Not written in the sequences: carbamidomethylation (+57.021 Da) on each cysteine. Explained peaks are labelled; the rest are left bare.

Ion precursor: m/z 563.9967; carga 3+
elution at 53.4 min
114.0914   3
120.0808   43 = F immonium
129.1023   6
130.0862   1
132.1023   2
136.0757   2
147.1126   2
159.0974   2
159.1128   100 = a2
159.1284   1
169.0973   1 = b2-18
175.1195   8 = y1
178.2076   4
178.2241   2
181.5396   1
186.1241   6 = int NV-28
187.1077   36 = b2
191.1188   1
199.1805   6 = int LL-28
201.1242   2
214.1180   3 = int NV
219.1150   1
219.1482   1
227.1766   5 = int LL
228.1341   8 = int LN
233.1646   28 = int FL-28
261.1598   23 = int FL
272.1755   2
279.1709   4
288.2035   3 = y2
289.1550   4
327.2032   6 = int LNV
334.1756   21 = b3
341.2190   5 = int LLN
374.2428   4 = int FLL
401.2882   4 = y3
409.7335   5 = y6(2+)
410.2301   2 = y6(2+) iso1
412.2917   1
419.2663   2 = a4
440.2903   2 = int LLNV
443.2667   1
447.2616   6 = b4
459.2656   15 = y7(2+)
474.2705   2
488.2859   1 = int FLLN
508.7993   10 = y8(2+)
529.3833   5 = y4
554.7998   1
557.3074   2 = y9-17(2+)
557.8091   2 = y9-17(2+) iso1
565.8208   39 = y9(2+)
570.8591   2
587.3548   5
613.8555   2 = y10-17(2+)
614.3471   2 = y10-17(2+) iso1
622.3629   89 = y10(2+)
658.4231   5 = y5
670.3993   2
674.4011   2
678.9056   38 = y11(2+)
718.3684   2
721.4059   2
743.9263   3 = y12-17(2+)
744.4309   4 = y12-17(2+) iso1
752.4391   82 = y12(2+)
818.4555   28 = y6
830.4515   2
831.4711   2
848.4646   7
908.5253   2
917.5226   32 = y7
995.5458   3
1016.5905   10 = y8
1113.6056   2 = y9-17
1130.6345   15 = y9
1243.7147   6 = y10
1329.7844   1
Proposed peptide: SVFLLNVVCEKLIR (very strong, 99%)
Chemical formula: C77H132N20O20S
Error: +2.1 ppm
Backbone bonds with an ion: 12 of 13
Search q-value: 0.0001
Residues whose order the peaks leave open: S1-V2

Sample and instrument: Experimental condition: run type: standard; material: synthetic tryptic peptide pool. The spectra come from Orbitrap Fusion ETD, and fragmentation was by HCD. Material: synthetic peptides.